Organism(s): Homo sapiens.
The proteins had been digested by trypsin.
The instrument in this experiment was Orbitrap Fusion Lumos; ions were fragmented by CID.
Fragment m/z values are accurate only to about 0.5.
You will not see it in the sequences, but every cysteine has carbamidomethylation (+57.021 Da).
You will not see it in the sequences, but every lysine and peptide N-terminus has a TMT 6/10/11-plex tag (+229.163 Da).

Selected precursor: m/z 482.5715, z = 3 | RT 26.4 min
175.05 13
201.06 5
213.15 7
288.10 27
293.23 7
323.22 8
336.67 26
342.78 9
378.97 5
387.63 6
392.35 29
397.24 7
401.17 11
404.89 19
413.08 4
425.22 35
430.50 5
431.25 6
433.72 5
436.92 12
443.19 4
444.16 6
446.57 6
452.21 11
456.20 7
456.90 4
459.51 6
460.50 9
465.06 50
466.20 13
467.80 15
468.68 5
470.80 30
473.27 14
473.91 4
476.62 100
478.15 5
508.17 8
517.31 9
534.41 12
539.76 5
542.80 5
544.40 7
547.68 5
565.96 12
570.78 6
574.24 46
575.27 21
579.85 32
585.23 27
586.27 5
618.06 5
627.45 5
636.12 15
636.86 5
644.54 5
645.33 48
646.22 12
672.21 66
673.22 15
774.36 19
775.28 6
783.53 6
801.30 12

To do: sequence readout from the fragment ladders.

At charge 3+, a precursor m/z of 482.5715 gives a neutral mass of 1444.693 Da.

y series (read from the C-terminus; start 19.018, water plus a proton):
y1 175.05: +156.03 = R
y2 288.10: +113.05 = L/I
y3 425.22: +137.12 = H
y4 585.23: +160.01 = C(+57.02)
y5 672.21: +86.98 = S
y6 801.30: +129.09 = E
MH+ - last y ion: 644.40 = a gap (residues unknown)

b ladder from the N-terminus, baseline proton = 1.007:
b ion 517.31: +516.30 = possibly M + R, or T + W, after taking off the terminal +229.16 (order not shown)
b ion 574.24: +56.93 = G
b ion 645.33: +71.09 = A
b ion 774.36: +129.03 = E

The steps fix <gap 516.30>GAESCHLR, where a mass stands for residues that they leave open. Mass does not tell L from I, so L stands for either.

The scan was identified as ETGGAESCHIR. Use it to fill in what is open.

516.30 Da is [TMT6plex]-ETG, whose residues add up to 516.275.
The peptide's calculated mass is 1444.693 Da.

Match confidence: 99%
Ion assignments: 175.05 (y1+), 288.10 (y2+), 323.22 (b5++), 336.67 (y5++), 387.63 (b6++), 401.17 (y6++), 425.22 (y3+), 431.25 (b7++), 436.92 (y7++), 465.06 (y8++), 476.62 (precursor-H2O+++), 517.31 (b3+), 544.40 (y10++), 574.24 (b4+), 575.27 (b4+ M+1), 579.85 (b9++), 585.23 (y4+), 586.27 (y4+ M+1), 636.12 (b10++), 645.33 (b5+), 646.22 (b5+ M+1), 672.21 (y5+), 673.22 (y5+ M+1), 774.36 (b6+), 775.28 (b6+ M+1), 801.30 (y6+)